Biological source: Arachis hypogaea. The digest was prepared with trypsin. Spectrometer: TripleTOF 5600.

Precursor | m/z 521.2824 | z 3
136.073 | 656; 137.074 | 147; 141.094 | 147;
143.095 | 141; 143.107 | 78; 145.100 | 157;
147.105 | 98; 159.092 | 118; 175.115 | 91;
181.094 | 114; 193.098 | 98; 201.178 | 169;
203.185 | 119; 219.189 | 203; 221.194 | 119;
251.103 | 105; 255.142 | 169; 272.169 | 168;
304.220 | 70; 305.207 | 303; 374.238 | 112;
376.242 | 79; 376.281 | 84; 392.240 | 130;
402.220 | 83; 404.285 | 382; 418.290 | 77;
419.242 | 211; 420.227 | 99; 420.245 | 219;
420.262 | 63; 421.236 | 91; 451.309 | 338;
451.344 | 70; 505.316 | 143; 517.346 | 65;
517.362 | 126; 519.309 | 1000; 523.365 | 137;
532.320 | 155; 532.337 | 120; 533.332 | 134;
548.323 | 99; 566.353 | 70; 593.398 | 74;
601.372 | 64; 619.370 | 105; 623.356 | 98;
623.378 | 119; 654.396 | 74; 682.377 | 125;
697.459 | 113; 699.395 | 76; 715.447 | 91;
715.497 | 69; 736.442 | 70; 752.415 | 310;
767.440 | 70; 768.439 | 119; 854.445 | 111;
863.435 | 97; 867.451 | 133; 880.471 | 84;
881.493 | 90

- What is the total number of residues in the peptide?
  The peptide has 10 residues.

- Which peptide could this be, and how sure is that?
  1) (+304.21)-VDYQGYIFPR (very high)

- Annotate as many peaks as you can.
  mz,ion
175.115,y1 +R
272.169,y2 +P
419.242,y3 +F
532.320,y4 +I
752.415,y6 +GY
880.471,y7 +Q
404.285,b1 +(+304.21)-V
519.309,b2 +D
682.377,b3 +Y
867.451,b5 +QG
255.142,y2-17
402.220,y3-17
863.435,y7-17
376.281,a1
136.073,Imm-Y

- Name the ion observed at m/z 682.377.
  The identity of the m/z 682.377 peak is b3: the first 3 residues (VDY), charge 1+.

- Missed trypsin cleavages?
  There are none.

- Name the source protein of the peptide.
  EndoU domain-containing protein (Ahy_A01g003060, A0A445ESH5), residues 355 to 364 (shared; other genes: 1).

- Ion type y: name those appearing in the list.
  y1, y2, y3, y4, y6 and y7.